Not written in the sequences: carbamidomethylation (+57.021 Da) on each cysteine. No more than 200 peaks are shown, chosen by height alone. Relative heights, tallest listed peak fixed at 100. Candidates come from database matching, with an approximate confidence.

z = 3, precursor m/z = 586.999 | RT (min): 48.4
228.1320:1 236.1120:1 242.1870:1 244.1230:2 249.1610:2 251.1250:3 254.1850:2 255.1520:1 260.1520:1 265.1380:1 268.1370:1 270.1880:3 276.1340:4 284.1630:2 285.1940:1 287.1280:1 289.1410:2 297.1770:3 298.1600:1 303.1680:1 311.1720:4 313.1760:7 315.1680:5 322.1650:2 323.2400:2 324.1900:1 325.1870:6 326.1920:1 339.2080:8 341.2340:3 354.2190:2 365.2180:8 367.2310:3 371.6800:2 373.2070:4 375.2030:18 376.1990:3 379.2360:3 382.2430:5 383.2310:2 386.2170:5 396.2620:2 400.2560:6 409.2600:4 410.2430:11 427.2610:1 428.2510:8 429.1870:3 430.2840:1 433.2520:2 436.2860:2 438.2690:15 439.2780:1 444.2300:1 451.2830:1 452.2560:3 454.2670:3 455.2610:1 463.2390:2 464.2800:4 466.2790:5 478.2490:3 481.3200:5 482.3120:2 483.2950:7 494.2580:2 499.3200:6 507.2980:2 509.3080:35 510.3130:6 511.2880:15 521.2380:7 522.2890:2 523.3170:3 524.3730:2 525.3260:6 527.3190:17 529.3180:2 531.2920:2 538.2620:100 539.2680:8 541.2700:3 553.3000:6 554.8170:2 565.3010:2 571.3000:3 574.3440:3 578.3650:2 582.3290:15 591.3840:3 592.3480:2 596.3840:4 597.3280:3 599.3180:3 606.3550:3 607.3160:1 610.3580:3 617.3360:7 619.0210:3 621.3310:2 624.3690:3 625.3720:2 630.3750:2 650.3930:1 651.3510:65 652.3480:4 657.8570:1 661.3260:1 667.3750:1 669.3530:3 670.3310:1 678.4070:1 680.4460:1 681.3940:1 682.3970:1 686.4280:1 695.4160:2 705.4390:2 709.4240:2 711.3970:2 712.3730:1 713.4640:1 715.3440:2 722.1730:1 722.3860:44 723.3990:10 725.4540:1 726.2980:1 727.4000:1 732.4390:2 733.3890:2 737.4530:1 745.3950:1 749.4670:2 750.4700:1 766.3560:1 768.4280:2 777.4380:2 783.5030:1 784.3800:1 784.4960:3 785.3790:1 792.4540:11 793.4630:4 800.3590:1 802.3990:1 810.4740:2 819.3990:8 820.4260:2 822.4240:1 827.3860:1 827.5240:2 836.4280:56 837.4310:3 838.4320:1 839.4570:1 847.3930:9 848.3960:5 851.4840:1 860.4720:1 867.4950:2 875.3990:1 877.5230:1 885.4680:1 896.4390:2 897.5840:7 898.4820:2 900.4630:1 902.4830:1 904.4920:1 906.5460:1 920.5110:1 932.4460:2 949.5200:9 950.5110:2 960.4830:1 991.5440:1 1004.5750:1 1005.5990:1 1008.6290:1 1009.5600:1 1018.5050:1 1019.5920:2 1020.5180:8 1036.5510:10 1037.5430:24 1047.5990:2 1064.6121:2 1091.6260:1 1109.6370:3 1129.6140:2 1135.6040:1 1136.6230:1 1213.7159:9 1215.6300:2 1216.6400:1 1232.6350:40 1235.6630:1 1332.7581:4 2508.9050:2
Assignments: 538.2620 is y4, 651.3510 is y5, 836.4280 is y7, 722.3860 is y6, 509.3080 is b6-H2O, 375.2030 is y3, 527.3190 is b6, 582.3290 is int. PVSLNA, 511.2880 is int. PVSLN, 792.4540 is b9-H2O, 410.2430 is b5-H2O, 1036.5510 is y9, 949.5200 is y8, 819.3990 is y7-NH3, 428.2510 is b5, 539.2680 is y4 M+1, 521.2380 is y4-NH3, 510.3130 is b6-H2O M+1, 400.2560 is a5, 315.1680 is int. SLN, 793.4630 is b9-H2O M+1, 837.4310 is y7 M+1, 624.3690 is b7, 606.3550 is b7-H2O, 1215.6300 is y11-NH3, 383.2310 is int. SVPV, 284.1630 is int. SVP, 810.4740 is b9, 705.4390 is b8-H2O, 1019.5920 is b11-H2O, 625.3720 is b7 M+1, 1091.6260 is b12-NH3, 657.8570 is y12-NH3++, 745.3950 is y14++, 838.4320 is y7 M+2, 242.1870 is a3, 1135.6040 is y10, 1216.6400 is y11-NH3 M+1
Top candidate: VGLASVPVSLNAIYAER (99%)
Modified residues: none
Chemical formula: C79H131N21O24
Calculated monoisotopic mass: 1757.9676 Da
Share of listed intensity explained: 52%
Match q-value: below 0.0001
From protein: Starch-binding associating with outer membrane (SAMN05444388_101373, A0A1M5GES7)
Protein positions: 440-456
Taxon: Flavobacterium johnsoniae
Order not shown by the fragments: V1-L3, A4-S5, A15-R17

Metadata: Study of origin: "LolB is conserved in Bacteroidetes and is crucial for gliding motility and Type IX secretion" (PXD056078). Biological source: Flavobacterium johnsoniae. Proteins were proteolysed with trypsin. Instrument used: timsTOF Pro.